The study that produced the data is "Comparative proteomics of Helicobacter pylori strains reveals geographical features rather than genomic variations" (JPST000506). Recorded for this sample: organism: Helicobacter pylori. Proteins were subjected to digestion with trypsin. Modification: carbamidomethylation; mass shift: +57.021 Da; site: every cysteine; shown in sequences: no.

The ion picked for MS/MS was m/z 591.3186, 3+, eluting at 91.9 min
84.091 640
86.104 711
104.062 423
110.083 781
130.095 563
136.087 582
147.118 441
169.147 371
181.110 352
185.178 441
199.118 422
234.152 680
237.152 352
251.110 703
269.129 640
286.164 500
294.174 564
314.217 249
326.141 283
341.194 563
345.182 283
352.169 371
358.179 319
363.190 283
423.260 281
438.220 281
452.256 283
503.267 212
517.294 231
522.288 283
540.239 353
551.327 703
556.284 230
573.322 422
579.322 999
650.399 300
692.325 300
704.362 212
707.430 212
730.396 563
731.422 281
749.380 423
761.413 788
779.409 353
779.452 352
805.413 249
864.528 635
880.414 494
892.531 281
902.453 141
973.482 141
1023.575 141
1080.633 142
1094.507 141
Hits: {"ERPPVVTIMGHVDHGK": "90%"}
Calculated mass: 1770.9199 Da | Precursor error: +7.9 ppm | Matched intensity: 19% | Bond coverage: 5 of 15 | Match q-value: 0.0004 | From protein: Translation initiation factor IF-2 (infB, P55972) | Order not shown by the fragments: E1-V5, V6-T7, G10-D13, H14-K16
Peak labels: 341.194 = y3, 749.380 = y7, 880.414 = y8, 579.322 = b5, 779.452 = b7, 892.531 = b8, 1023.575 = b9, 438.220 = y4-H2O, 269.129 = b2-NH3